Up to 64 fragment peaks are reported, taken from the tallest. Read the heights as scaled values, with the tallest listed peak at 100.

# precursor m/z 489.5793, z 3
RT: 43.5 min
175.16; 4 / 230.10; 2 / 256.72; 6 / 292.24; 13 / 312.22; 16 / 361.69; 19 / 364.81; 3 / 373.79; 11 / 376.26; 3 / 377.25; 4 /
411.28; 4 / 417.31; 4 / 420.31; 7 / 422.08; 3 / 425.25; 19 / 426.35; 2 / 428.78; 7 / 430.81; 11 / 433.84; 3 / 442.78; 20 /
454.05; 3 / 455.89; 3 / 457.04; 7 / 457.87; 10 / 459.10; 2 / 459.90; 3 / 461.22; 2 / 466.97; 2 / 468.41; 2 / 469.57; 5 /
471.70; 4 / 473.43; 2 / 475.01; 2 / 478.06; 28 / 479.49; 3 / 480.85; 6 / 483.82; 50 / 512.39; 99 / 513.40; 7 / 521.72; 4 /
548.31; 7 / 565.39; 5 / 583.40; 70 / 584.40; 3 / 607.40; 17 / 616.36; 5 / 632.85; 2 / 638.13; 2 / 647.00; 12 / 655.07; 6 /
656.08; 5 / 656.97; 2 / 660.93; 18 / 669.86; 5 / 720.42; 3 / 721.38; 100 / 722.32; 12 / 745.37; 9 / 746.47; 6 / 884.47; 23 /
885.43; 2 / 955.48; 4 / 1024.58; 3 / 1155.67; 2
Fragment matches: y1 at 175.16; y4++ at 256.72; y5++ at 292.24; y2 at 312.22; y6++ at 373.79; b1 at 377.25; y3 at 425.25; y3 13C at 426.35; y7++ at 430.81; b5-H2O++ at 433.84; b5++ at 442.78; b6++ at 478.06; precursor-H2O+++ at 483.82; y4 at 512.39; y4 13C at 513.40; b7++ at 521.72; y5-H2O at 565.39; y5 at 583.40; y5 13C at 584.40; b3 at 607.40; b9++ at 647.00; b4 at 721.38; b4 13C at 722.32; b5 at 884.47; b5 13C at 885.43; b6 at 955.48; b7-H2O at 1024.58; b8 at 1155.67
Best hit: [+229.1629]-FDDNYASLHR 0.99
PTMs: a TMT 6/10/11-plex tag on the N-terminus | Chemical formula: C62[13C]4H96N17[15N]O20 | Monoisotopic mass: 1465.7153 Da | Bonds covered: 8 of 9 | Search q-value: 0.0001 | Source protein: DNA dC->dU-editing enzyme APOBEC-3D (APOBEC3D, Q96AK3) | Organism: Homo sapiens | Measured neutral mass: 1465.716 Da | Order not shown by the fragments: none

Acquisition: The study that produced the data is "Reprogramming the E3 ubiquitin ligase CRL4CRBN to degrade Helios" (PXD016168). Sample species: Homo sapiens. Sample conditions: run type: fraction series; strain: Jurkat; material: cells; health: T-cell acute lymphoblastic leukemia cell line; time: 4 hours; tmt channels: vehicle (DMSO) x3, ALV1 1 µM, ALV2 1 µM; fraction: 21. Digestion: trypsin. The peptide ions were fragmented by CID; the mass spectrometer was Orbitrap Fusion Lumos. Fragment tolerance: 0.5 m/z.